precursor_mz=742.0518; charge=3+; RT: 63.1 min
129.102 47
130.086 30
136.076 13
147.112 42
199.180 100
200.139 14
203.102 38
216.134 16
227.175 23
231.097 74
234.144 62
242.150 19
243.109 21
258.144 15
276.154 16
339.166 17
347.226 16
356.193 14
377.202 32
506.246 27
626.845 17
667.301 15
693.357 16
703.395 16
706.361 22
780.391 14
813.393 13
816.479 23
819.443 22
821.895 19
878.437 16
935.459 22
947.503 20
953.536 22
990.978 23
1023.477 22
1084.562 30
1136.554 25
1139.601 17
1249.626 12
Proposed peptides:
#1 LLQNLEEATQHQLTVETEK	very strong, 99%
Modifications: none; Molecular formula: C95H158N26O35; Calculated mass: 2223.1383 Da; Matched intensity: 56%; Backbone bonds with an ion: 12 of 18; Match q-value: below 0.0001; Precursor neutral mass: 2223.134 Da; Order taken from the database: E6-Q10, T14-V15
Ions assigned: 199.180: a2 | 129.102: y1-H2O | 147.112: y1 | 377.202: y3 | 1084.562: y9 | 130.086: y1-NH3 | 506.246: y4 | 990.978: y17-NH3++ | 227.175: b2 | 706.361: y6 | 935.459: y16++ | 819.443: y7 | 243.109: int QN | 947.503: y8 | 821.895: y14++ | 242.150: int LQ | 878.437: y15++ | 276.154: y2 | 258.144: y2-H2O | 356.193: int LQN | 813.393: y14-NH3++
Further peaks fit a co-eluting peptide: TELDAHLENLLSK/2 at m/z 741.89, with 231.097: b2 | 234.144: y2 | 347.226: y3 | 667.301: b6 | 703.395: y6 | 780.391: b7 | 816.479: y7 | 953.536: y8 | 1023.477: b9 | 1136.554: b10 | 1139.601: y10

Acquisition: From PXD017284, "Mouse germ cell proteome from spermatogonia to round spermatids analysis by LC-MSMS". Taxon: Mus musculus. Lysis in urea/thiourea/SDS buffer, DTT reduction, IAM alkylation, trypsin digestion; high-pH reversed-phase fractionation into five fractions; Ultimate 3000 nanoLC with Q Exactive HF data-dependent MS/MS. The sample: material: male germ cells; time: round spermatids; fraction: fraction 1. The protease here was trypsin. Mass spectrometer Q Exactive HF, fragmentation HCD.